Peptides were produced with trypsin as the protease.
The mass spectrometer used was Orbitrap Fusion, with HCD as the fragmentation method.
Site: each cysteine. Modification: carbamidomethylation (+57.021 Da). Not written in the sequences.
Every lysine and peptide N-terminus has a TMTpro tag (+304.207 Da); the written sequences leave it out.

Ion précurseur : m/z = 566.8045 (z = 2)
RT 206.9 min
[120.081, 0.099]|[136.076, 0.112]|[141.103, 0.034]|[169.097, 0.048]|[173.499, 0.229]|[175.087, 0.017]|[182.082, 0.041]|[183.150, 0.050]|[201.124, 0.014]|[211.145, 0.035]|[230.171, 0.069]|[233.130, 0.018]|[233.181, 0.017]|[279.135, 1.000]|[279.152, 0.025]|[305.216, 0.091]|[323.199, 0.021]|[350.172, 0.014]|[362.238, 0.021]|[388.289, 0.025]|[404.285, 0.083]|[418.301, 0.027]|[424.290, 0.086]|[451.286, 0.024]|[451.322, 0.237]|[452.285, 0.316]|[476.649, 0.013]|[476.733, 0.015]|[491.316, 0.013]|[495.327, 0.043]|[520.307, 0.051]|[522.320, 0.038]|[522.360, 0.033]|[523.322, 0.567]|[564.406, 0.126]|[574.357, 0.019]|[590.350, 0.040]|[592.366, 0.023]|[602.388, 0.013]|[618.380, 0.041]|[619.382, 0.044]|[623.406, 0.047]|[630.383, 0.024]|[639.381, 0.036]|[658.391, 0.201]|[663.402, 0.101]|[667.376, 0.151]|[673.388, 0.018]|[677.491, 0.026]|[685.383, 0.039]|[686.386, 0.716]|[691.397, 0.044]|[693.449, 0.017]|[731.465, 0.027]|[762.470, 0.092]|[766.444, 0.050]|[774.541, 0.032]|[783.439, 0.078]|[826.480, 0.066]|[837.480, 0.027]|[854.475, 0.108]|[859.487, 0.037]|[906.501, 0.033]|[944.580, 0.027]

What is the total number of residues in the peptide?
It contains 7 residues.

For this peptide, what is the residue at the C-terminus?
Tyrosine (Y)

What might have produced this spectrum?
FAYPAPY [fairly confident, 95%]

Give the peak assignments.
y2	279.135
b3	686.386
b2	523.322
b1	452.285
a3	658.391
imm(Y)	136.076
b5	854.475
imm(F)	120.081
intact tag	305.216
a1	424.290
b4	783.439
a5	826.480
int PA	169.097
a2	495.327
y1	182.082
int PA-CO	141.103
y3	350.172

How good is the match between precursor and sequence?
Calculated m/z 566.8035 implies an error of +1.7 ppm.

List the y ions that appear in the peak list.
y1, y2 and y3.